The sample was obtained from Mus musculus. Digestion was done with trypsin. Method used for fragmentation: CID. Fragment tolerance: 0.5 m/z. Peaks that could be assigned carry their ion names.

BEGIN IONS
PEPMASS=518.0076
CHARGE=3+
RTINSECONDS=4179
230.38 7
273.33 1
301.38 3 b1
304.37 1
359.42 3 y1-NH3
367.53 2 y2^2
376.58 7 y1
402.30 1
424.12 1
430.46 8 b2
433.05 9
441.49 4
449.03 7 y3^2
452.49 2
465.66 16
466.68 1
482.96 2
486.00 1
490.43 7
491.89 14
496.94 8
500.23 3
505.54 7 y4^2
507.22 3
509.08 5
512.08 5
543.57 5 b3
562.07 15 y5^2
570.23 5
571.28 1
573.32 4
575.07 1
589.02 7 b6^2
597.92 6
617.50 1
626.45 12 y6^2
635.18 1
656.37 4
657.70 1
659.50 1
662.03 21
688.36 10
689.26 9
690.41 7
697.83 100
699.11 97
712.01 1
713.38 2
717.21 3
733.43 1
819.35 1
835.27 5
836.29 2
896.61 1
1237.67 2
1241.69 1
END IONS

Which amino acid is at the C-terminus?
Lysine, written K.

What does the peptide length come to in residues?
7 amino acid residues.

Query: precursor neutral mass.
It comes to 1551.001 Da, via (m/z − 1.00728) × 3.

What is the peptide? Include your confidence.
[TMT6plex]-AELLYK[TMT6plex]K[TMT6plex], firm